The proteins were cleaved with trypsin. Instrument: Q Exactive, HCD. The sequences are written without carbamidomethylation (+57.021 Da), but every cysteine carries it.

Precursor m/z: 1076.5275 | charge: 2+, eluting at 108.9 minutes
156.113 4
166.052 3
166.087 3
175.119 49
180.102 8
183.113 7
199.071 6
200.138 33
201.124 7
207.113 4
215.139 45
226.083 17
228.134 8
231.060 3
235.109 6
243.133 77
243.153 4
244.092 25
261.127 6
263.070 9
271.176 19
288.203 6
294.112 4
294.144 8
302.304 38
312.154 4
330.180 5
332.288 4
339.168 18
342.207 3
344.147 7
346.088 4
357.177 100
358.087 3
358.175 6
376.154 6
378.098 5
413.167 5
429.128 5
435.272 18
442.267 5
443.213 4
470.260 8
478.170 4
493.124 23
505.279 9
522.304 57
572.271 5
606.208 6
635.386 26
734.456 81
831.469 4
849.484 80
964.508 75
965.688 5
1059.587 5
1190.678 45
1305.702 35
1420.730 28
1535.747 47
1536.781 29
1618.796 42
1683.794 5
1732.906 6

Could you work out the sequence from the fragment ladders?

With m/z 1076.5275 and charge 2+, the precursor has a neutral mass of 2151.040 Da.

Stepping through the y ions from the C-terminus, beginning from water plus a proton (19.018):
y1 175.119: +156.101 = R
y2 288.203: +113.084 = L/I
y3 435.272: +147.069 = F
y4 522.304: +87.032 = S
y5 635.386: +113.082 = L/I
y6 734.456: +99.070 = V
y7 849.484: +115.028 = D
y8 964.508: +115.024 = D
y10 1190.678: +226.170 = possibly L/I + L/I
y11 1305.702: +115.024 = D
y12 1420.730: +115.028 = D
y13 1535.747: +115.017 = D
MH+ exceeds the last y ion by 616.30, corresponding to an open gap

b series (read from the N-terminus; start 1.007, a proton):
b2 243.133: +242.126 = perhaps E + L/I, or K + N (order unknown)
b3 357.177: +114.044 = N
b4 470.260: +113.083 = L/I

The complement of y 1535.747 lies 147.05 from b 470.260: M(+15.99)

Combined: [gap 242.126]NLM[Oxidation]DDD[gap 226.170]DDVLSFLR. These steps give only the mass of each gap. Leu and Ile weigh the same, so both are written L.

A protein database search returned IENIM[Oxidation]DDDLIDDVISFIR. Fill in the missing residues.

Gap 242.126 -> IE (242.127)
Gap 226.170 -> LI (226.168)
The peptide's calculated mass is 2151.041 Da.

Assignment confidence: 0.99
Identified fragments:
y1	175.119
y2	288.203
y3	435.272
y4	522.304
y5	635.386
y6	734.456
y7	849.484
y8	964.508
y10	1190.678
y11	1305.702
y12	1420.730
y13	1535.747
b2	243.133
b3	357.177
b4	470.260
y2-NH3	271.176
y4-NH3	505.279
y7-H2O	831.469
y9-H2O	1059.587
y14-CH4SO	1618.796
b3-H2O	339.168
a2	215.139
a4	442.267
int(IS-H2O)	183.113
int(NI-CO)	200.138
int(IS)	201.124
int(SF-CO)	207.113
int(EN-H2O)	226.083
int(NI)	228.134
int(DD)	231.060
int(SF)	235.109
int(EN)	244.092
int(IM[Oxidation])	261.127
int(M[Oxidation]D)	263.070
int(DDL)	344.147
int(DDD)	346.088
int(IM[Oxidation]D)	376.154
int(M[Oxidation]DD)	378.098
int(IDDV)	443.213
int(M[Oxidation]DDD)	493.124